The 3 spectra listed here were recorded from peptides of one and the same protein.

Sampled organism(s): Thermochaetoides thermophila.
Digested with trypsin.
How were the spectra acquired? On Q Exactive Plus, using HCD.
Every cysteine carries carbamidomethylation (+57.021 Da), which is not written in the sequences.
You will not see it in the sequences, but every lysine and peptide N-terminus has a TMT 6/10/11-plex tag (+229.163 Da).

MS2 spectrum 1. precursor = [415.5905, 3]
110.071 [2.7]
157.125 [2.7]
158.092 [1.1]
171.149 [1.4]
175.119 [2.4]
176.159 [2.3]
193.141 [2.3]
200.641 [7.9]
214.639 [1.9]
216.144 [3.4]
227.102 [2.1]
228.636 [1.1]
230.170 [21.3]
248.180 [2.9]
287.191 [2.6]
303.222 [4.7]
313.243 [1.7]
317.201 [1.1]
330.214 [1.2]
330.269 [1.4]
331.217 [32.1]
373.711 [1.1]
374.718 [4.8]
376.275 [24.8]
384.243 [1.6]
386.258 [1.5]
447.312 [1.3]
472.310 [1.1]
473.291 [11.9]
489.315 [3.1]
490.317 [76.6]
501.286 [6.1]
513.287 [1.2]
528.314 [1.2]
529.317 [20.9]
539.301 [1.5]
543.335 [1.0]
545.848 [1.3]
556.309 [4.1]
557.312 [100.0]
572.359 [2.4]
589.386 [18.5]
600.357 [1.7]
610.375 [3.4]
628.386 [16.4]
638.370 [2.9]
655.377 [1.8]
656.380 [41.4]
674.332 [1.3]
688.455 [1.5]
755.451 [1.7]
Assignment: TPEVVNK
Confidence in the match: high
Next best: none
Annotated peaks: PE internal (227.102), cleaved tag (230.170), a1 (303.222), b1 (331.217), y1 (376.275), y2-H2O (472.310), y2-NH3 (473.291), y2 (490.317), a3 (529.317), b3-H2O (539.301), b3 (557.312), y3-NH3 (572.359), y3 (589.386), a4 (628.386), b4-H2O (638.370), b4 (656.380), y4 (688.455), b5 (755.451)

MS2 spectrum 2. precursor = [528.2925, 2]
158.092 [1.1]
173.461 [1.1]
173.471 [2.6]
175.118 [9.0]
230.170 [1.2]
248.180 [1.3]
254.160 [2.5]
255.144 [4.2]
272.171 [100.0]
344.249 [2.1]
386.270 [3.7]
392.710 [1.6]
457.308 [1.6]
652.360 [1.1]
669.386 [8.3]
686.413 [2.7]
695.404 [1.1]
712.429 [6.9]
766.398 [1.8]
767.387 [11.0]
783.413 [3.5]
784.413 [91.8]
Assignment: RAPDDPR
Confidence in the match: high
Next best: none
Annotated peaks: y1-NH3 (158.092), y1 (175.118), cleaved tag (230.170), y2-H2O (254.160), y2-NH3 (255.144), y2 (272.171), b1 (386.270), b5++ (392.710), b2 (457.308), b4-NH3 (652.360), b4 (669.386), b5-H2O (766.398), b5-NH3 (767.387), b5 (784.413)

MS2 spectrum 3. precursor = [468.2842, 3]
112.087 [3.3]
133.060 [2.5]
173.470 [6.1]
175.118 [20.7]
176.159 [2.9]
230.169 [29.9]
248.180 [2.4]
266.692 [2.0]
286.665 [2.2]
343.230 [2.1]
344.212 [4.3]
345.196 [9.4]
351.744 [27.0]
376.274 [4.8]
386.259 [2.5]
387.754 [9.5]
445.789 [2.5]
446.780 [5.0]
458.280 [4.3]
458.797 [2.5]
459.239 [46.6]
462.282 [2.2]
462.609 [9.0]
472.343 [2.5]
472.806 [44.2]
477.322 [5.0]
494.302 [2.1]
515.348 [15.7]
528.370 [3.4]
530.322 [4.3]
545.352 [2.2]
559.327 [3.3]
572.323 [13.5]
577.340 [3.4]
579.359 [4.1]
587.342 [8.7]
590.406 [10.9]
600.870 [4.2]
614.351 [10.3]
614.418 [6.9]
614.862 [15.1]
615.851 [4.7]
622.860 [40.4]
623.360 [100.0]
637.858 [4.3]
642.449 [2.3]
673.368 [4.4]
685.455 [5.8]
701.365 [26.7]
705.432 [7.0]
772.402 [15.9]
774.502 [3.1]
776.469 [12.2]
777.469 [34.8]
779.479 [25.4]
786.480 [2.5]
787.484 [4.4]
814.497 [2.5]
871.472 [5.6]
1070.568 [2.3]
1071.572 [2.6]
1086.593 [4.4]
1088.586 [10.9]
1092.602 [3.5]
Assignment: NDLEAVKR
Confidence in the match: high
Next best: none
Annotated peaks: imm. R-NH3 (112.087), y1 (175.118), cleaved tag (230.169), y2++ (266.692), y4-NH3++ (343.230), b1 (344.212), y4++ (351.744), b2 (459.239), prec-H2O+++ (462.282), prec-NH3+++ (462.609), y6++ (472.806), y2-NH3 (515.348), AVK internal (528.370), y7++ (530.322), b3 (572.323), y3-NH3 (614.418), b7++ (614.862), a4 (673.368), y4-NH3 (685.455), b4 (701.365), b5 (772.402), y5-NH3 (814.497), b6 (871.472)

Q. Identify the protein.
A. Putative heat shock protein (CTHT_0055270, G0SBY8, Chaetomium thermophilum).

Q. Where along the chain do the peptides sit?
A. NDLEAVKR (110-117), TPEVVNK (363-369), RAPDDPR (420-426).

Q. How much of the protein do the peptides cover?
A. Of 583 residues, they cover 22 (4%).